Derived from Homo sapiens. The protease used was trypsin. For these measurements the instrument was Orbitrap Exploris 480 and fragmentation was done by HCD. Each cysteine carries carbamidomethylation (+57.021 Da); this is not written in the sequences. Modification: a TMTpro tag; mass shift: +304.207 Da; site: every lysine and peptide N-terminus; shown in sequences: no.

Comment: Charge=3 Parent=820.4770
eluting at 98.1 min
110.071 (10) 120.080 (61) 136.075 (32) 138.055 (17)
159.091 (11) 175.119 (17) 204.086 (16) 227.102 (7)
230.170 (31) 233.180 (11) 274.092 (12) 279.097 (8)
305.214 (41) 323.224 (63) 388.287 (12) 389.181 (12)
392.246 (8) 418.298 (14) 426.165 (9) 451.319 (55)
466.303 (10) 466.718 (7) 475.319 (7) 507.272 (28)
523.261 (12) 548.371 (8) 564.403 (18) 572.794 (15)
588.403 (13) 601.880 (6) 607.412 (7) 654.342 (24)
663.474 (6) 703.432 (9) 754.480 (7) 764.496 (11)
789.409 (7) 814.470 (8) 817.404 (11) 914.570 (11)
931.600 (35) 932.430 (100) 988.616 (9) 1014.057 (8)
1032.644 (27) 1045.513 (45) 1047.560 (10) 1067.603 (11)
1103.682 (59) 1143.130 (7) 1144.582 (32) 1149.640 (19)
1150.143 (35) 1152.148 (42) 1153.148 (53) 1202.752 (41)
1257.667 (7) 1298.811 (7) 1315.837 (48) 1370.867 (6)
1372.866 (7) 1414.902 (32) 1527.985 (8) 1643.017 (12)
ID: SDFYDIVLVATPLNRK [99%]
Modifications: only the fixed ones
Chemical formula: C101[13C]14H185N23[15N]4O31
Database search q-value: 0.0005
Source protein: Prenylcysteine oxidase 1 (PCYOX1, Q9UHG3)
Residues: 305-320
Species: Homo sapiens
Precursor neutral mass: 2458.409 Da
Residues whose order the peaks leave open: P12-R15
What each peak is:
110.071 (10)(?) 120.080 (61)(F immonium) 136.075 (32)(Y immonium) 138.055 (17)(?)
159.091 (11)(?) 175.119 (17)(?) 204.086 (16)(?) 227.102 (7)(?)
230.170 (31)(?) 233.180 (11)(?) 274.092 (12)(?) 279.097 (8)(int(YD))
305.214 (41)(whole tag) 323.224 (63)(?) 388.287 (12)(?) 389.181 (12)(?)
392.246 (8)(b_1) 418.298 (14)(?) 426.165 (9)(int(DFY)) 451.319 (55)(y_1)
466.303 (10)(y_5 2+) 466.718 (7)(?) 475.319 (7)(?) 507.272 (28)(b_2)
523.261 (12)(?) 548.371 (8)(?) 564.403 (18)(?) 572.794 (15)(?)
588.403 (13)(?) 601.880 (6)(y_8 2+) 607.412 (7)(?) 654.342 (24)(b_3)
663.474 (6)(?) 703.432 (9)(?) 754.480 (7)(?) 764.496 (11)(y_11 2+)
789.409 (7)(a_4) 814.470 (8)(precursor-H2O 3+) 817.404 (11)(b_4) 914.570 (11)(y_5-NH3)
931.600 (35)(y_5) 932.430 (100)(b_5) 988.616 (9)(?) 1014.057 (8)(?)
1032.644 (27)(y_6) 1045.513 (45)(b_6) 1047.560 (10)(?) 1067.603 (11)(?)
1103.682 (59)(y_7) 1143.130 (7)(?) 1144.582 (32)(b_7) 1149.640 (19)(?)
1150.143 (35)(?) 1152.148 (42)(?) 1153.148 (53)(?) 1202.752 (41)(y_8)
1257.667 (7)(b_8) 1298.811 (7)(y_9-NH3) 1315.837 (48)(y_9) 1370.867 (6)(?)
1372.866 (7)(?) 1414.902 (32)(y_10) 1527.985 (8)(y_11) 1643.017 (12)(y_12)